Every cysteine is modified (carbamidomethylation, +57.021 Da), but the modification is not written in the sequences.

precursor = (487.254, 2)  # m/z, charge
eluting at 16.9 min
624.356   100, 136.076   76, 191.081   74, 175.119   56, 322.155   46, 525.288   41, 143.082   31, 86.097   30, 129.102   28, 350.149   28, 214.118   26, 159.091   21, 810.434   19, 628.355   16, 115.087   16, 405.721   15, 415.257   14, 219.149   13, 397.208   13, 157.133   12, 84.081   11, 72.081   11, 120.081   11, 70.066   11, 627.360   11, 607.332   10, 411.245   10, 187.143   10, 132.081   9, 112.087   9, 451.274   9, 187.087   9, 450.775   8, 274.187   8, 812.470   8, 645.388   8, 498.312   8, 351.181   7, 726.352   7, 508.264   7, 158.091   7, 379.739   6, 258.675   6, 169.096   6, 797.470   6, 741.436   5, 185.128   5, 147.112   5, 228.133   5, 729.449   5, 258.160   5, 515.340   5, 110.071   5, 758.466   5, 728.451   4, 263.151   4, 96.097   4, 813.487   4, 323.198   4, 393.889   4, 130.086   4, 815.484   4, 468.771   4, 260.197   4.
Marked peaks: 175.12 is y1 | 274.19 is y2 | 411.25 is y3 | 525.29 is y4 | 263.15 is y4++ | 624.36 is y5 | 810.43 is y6 | 405.72 is y6++ | 350.15 is b2 | 158.09 is y1-NH3 | 508.26 is y4-NH3 | 607.33 is y5-NH3 | 397.21 is y6-NH3++ | 322.16 is a2 | 214.12 is internal-VN | 72.08 is imm. V | 110.07 is imm. H | 112.09 is imm. R-NH3 | 136.08 is imm. Y | 159.09 is imm. W
Proposed sequence: YWVNHVR (near certain, 99%)
Modifications: none | Calculated monoisotopic mass: 972.4930 Da | Explained intensity: 52% | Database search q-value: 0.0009 | Species: Aspergillus brasiliensis | Order taken from the database: none

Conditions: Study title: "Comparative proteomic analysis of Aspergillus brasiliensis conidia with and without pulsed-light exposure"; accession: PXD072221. Sample from Aspergillus brasiliensis CBS 101740. Digestion: trypsin. Mass spectrometer used: Q Exactive HF.